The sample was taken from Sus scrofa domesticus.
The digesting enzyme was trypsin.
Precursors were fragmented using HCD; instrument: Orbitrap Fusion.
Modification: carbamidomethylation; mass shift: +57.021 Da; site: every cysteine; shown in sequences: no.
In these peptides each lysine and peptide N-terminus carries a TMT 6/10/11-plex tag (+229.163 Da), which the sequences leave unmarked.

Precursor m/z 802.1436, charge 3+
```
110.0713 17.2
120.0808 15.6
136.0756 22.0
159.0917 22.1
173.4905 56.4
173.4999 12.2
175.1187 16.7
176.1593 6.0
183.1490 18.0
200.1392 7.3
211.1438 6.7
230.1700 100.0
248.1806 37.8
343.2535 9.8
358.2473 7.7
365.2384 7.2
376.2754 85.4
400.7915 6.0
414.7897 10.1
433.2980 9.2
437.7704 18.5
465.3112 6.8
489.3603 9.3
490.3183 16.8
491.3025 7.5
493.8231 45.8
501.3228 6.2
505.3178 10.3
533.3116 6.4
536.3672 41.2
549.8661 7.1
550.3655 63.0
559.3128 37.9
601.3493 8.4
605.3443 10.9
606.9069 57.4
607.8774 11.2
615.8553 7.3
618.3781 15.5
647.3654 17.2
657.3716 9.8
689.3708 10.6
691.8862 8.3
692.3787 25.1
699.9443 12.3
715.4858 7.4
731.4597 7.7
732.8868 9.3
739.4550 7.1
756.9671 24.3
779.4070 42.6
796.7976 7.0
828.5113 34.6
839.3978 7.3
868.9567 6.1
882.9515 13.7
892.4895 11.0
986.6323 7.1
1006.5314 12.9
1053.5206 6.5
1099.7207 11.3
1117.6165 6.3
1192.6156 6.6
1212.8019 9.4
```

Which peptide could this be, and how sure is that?
KQITGLLWNLSSNDK - 0.99

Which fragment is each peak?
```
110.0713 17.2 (unknown)
120.0808 15.6 (unknown)
136.0756 22.0 (unknown)
159.0917 22.1 (immonium W)
173.4905 56.4 (unknown)
173.4999 12.2 (unknown)
175.1187 16.7 (unknown)
176.1593 6.0 (unknown)
183.1490 18.0 (unknown)
200.1392 7.3 (unknown)
211.1438 6.7 (unknown)
230.1700 100.0 (intact tag)
248.1806 37.8 (unknown)
343.2535 9.8 (unknown)
358.2473 7.7 (b2++)
365.2384 7.2 (unknown)
376.2754 85.4 (y1)
400.7915 6.0 (unknown)
414.7897 10.1 (b3++)
433.2980 9.2 (unknown)
437.7704 18.5 (unknown)
465.3112 6.8 (b4++)
489.3603 9.3 (unknown)
490.3183 16.8 (unknown)
491.3025 7.5 (y2)
493.8231 45.8 (b5++)
501.3228 6.2 (unknown)
505.3178 10.3 (unknown)
533.3116 6.4 (unknown)
536.3672 41.2 (unknown)
549.8661 7.1 (unknown)
550.3655 63.0 (b6++)
559.3128 37.9 (unknown)
601.3493 8.4 (unknown)
605.3443 10.9 (y3)
606.9069 57.4 (b7++)
607.8774 11.2 (unknown)
615.8553 7.3 (unknown)
618.3781 15.5 (unknown)
647.3654 17.2 (unknown)
657.3716 9.8 (unknown)
689.3708 10.6 (unknown)
691.8862 8.3 (unknown)
692.3787 25.1 (y4)
699.9443 12.3 (b8++)
715.4858 7.4 (b2)
731.4597 7.7 (unknown)
732.8868 9.3 (unknown)
739.4550 7.1 (unknown)
756.9671 24.3 (b9++)
779.4070 42.6 (y5)
796.7976 7.0 (unknown)
828.5113 34.6 (unknown)
839.3978 7.3 (unknown)
868.9567 6.1 (unknown)
882.9515 13.7 (unknown)
892.4895 11.0 (y6)
986.6323 7.1 (b5)
1006.5314 12.9 (y7)
1053.5206 6.5 (unknown)
1099.7207 11.3 (b6)
1117.6165 6.3 (unknown)
1192.6156 6.6 (y8)
1212.8019 9.4 (b7)
```

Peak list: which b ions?
b2, b3, b4, b5, b6, b7, b8 and b9.